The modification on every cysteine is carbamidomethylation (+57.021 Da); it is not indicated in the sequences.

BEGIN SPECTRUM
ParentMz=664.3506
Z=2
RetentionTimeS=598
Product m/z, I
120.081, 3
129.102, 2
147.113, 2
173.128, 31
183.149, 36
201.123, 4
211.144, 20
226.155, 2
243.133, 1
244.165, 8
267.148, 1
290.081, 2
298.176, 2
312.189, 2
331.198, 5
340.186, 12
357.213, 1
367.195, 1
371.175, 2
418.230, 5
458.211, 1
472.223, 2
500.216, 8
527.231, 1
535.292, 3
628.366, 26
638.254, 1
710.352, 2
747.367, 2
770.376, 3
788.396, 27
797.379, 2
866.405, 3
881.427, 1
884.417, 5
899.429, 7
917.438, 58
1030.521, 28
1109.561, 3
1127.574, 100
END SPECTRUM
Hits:
  SIPLECPLSSPK (99%)
PTMs: only the fixed ones
Formula: C58H98N14O19S
Monoisotopic mass: 1326.6853 Da
Mass error: +1.0 ppm
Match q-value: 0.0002
Measured neutral mass: 1326.687 Da
Residues the ladder does not order: S1-I2
Annotation: 1127.574 is y10 | 917.438 is y8 | 183.149 is internal IP-CO | 173.128 is a2 | 1030.521 is y9 | 788.396 is y7 | 628.366 is y6 | 211.144 is internal IP | 340.186 is internal PLE | 500.216 is internal PLEC | 244.165 is y2 | 899.429 is y8-H2O | 418.230 is y4 | 331.198 is y3 | 201.123 is b2 | 1109.561 is y10-H2O | 710.352 is internal PLECPL | 129.102 is y1-H2O | 147.113 is y1 | 371.175 is internal CPL | 290.081 is internal EC | 226.155 is y2-H2O | 298.176 is b3 | 797.379 is b7 | 243.133 is internal LE

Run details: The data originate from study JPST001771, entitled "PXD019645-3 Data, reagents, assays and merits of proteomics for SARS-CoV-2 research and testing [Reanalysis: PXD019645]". Recorded for this sample: material: cells. Digestion protease: trypsin. Data were collected on Orbitrap Fusion Lumos.